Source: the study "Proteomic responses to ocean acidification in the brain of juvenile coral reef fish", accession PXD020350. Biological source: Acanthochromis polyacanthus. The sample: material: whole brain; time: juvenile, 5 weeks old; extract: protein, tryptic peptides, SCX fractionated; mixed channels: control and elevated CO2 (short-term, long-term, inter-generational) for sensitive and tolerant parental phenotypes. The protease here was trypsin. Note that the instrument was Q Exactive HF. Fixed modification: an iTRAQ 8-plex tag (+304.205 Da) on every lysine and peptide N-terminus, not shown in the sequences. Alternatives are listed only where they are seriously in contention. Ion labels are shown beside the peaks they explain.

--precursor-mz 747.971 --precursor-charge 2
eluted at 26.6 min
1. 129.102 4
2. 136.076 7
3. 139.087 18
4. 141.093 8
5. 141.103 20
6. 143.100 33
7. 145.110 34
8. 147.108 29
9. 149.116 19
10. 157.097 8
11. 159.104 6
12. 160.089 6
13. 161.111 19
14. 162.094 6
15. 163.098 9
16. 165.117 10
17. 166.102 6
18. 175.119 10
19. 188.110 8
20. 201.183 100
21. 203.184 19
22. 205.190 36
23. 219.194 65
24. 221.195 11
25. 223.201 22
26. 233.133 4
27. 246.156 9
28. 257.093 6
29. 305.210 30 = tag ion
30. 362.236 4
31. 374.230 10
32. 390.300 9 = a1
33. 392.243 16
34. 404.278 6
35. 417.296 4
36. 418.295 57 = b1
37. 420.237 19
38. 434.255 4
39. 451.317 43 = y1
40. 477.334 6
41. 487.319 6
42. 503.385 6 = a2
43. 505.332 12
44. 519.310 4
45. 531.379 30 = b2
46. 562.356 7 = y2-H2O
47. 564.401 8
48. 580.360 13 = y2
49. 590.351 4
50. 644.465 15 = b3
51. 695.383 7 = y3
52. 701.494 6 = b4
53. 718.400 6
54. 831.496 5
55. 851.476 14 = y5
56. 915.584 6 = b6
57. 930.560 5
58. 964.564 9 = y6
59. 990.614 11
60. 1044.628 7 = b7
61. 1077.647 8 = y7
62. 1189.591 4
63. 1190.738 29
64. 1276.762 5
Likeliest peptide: LLIGVDEK
Certainty: 0.99
Mods: only the fixed ones
Calculated monoisotopic mass: 1493.9279 Da
Backbone bonds with an ion: 7 of 7
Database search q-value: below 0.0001
Protein's organism: Acanthochromis polyacanthus
Neutral mass: 1493.927 Da